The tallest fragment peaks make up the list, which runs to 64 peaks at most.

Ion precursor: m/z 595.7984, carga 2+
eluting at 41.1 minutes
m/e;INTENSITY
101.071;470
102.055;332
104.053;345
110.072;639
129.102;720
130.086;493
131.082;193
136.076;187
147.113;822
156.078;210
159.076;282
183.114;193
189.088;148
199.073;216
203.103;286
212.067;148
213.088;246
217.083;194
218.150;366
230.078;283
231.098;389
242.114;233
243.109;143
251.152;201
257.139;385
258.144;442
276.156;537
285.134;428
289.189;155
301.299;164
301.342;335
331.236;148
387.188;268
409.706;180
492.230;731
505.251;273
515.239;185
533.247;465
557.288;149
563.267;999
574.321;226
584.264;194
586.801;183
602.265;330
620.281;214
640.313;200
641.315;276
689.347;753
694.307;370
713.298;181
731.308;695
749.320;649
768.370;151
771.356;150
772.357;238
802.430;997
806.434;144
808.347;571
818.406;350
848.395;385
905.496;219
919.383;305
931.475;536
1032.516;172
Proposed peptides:
#1 ASTELDQDLAK | 0.99
PTMs: none
Calculated monoisotopic mass: 1189.5826 Da
Precursor mass error: -0.3 ppm
Cleavages seen: 8 of 10
Protein: Neurofascin (Nfasc, Q810U3)
Location: 594-604
Species: Mus musculus
Observed mass: 1189.582 Da
Cleavage: one end was not made by the enzyme
Fragment assignments:
802.430  y7
147.113  y1
689.347  y6
129.102  y1-18
931.475  y8
130.086  y1-17
101.071  imm. Q
218.150  y2
102.055  imm. E
159.076  b2
242.114  b3-18
574.321  y5
131.082  a2
1032.516  y9
557.288  y5-17
331.236  y3

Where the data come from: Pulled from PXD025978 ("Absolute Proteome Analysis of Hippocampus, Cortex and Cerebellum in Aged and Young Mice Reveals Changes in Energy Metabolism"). The sample originates from Mus musculus. Sample details: strain: C57BL/10J; extract: SDS lysate, MED FASP LysC and trypsin digest. Cleaved with trypsin. Spectra from Q Exactive HF, fragmentation method HCD.